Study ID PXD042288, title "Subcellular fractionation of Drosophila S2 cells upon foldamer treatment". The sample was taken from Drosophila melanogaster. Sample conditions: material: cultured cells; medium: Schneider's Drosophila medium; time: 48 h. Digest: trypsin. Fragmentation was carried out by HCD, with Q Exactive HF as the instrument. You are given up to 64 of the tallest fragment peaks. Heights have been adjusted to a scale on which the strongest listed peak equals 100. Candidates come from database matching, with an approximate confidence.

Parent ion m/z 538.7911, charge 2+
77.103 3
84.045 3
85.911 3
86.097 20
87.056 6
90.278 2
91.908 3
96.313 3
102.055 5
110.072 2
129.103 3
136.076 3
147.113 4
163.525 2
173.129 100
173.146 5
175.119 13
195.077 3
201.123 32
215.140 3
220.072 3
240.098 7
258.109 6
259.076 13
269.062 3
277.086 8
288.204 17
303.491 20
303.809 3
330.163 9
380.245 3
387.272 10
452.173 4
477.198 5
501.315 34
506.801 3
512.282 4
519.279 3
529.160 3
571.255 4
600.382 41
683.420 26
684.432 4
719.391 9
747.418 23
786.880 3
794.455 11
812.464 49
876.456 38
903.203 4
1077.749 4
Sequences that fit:
  SLEM[Oxidation]VNVLR	0.99
Mods: oxidation on M4
Molecular formula: C45H81N13O15S
Calculated mass: 1075.5696 Da
Error: -1.8 ppm
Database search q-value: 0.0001
Taxon: Drosophila melanogaster
Precursor neutral mass: 1075.568 Da
Stretches of unproven order: S1-L2
What each peak is:
175.119 y1
288.204 y2
387.272 y3
501.315 y4
600.382 y5
747.418 y6
876.456 y7
201.123 b2
330.163 b3
477.198 b4
683.420 y6-CH4SO
812.464 y7-CH4SO
173.129 a2
259.076 internal EM[Oxidation]-H2O
277.086 internal EM[Oxidation]
84.045 imm(E-H2O)
86.097 imm(L/I)
87.056 imm(N)
102.055 imm(E)